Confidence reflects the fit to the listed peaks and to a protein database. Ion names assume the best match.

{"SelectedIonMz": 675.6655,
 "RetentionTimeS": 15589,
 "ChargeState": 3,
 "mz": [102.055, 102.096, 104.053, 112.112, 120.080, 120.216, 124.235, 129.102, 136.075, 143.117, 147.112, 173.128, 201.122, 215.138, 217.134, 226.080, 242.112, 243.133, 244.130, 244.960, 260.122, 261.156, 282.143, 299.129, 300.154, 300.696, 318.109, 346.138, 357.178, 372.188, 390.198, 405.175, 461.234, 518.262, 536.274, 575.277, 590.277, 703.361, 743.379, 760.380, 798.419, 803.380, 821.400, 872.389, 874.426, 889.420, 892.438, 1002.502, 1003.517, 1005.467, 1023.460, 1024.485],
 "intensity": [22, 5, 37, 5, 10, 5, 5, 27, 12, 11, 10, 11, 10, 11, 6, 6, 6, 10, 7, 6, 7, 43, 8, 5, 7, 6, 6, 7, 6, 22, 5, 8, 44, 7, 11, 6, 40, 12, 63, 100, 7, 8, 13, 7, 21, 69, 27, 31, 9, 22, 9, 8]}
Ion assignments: [(147.112, "y1 +K"), (261.156, "y2 +N"), (390.198, "y3 +E"), (461.234, "y4 +A"), (590.277, "y5 +E"), (703.361, "y6 +L"), (760.380, "y7 +G"), (889.420, "y8 +E"), (1002.502, "y9 +L"), (260.122, "b3 +TGT"), (536.274, "b5 +YI"), (821.400, "b8 +GID"), (892.438, "b9 +A"), (129.102, "y1-H2O"), (244.130, "y2-NH3"), (372.188, "y3-H2O"), (872.389, "y8-NH3"), (242.112, "b3-H2O"), (405.175, "b4-H2O"), (518.262, "b5-H2O"), (575.277, "b6-H2O"), (803.380, "b8-H2O"), (874.426, "b9-H2O"), (1005.467, "b10-H2O"), (215.138, "int. LE-CO"), (243.133, "int. LE"), (300.154, "int. IDA"), (318.109, "int. DAM"), (357.178, "int. GIDA"), (102.055, "E immonium"), (104.053, "M immonium"), (136.075, "Y immonium")]
Ranking:
- TGTYIGIDAMLEGLEAENK (prob. 0.99)
Modifications: none
Calculated mass: 2023.9772 Da
Mass error: -1.3 ppm
Cleavages seen: 13 of 18
Organism: Homo sapiens
Observed mass: 2023.975 Da

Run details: Organism: Homo sapiens. Method development study of an online two-dimensional reverse phase/reverse phase LC-MS/MS platform with a non-contiguous fractionating and concatenating (NCFC) device, compared with conventional contiguous 2D-RP/RPLC. A 20 ug human peptide digest was separated into 10 online fractions, run in triplicate with concatenation and once without. Digestion was done with trypsin. Tandem mass spectra were obtained by HCD.